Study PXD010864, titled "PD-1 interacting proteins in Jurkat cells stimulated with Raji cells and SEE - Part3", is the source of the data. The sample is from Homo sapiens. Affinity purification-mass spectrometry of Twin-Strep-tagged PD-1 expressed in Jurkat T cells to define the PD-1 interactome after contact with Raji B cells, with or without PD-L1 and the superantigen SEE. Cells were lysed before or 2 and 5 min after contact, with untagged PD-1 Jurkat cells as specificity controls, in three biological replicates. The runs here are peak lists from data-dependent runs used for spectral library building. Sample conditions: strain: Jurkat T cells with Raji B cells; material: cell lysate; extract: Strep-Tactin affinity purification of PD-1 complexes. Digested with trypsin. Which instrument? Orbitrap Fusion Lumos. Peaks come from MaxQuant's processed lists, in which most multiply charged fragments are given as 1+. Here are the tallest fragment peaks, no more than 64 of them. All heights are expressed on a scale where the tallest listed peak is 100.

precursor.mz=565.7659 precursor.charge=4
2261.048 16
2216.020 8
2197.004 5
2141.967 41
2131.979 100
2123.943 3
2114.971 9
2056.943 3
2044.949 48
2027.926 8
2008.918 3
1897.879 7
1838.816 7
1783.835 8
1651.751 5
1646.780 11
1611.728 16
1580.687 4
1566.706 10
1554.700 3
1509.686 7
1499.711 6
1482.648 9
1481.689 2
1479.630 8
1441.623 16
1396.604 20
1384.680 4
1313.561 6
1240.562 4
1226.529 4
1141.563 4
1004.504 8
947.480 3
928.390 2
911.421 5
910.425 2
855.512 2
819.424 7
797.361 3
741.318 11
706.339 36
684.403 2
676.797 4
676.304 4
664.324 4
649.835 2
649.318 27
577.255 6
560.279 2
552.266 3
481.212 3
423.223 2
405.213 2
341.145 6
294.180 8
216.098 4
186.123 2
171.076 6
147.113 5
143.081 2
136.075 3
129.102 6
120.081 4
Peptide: (cam)-ASFNHFDKDHGGALGPEEFK
Confidence in the match: 0.85
PTMs: carbamidomethylation on the N-terminus
Matched intensity: 63%
Cleavages seen: 17 of 19
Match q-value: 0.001
Species: Homo sapiens
Order not fixed by the main ion series: K8-D9, G12-A13
Ions assigned:
mz,ion
120.081,imm F
129.102,y1-H2O
147.113,y1
216.098,b2
294.180,y2
405.213,y3-H2O
423.223,y3
481.212,b13+++
552.266,y4
649.318,y5
676.797,b12-H2O++
706.339,y6
797.361,b15-H2O++
819.424,y7
947.480,y9
1004.504,y10
1141.563,y11
1313.561,b11
1384.680,y13
1441.623,b13
1481.689,y14-H2O
1499.711,y14
1554.700,b14
1611.728,b15
1646.780,y15
1783.835,y16
1897.879,y17
2027.926,y18-NH3
2044.949,y18
2114.971,y19-NH3
2131.979,y19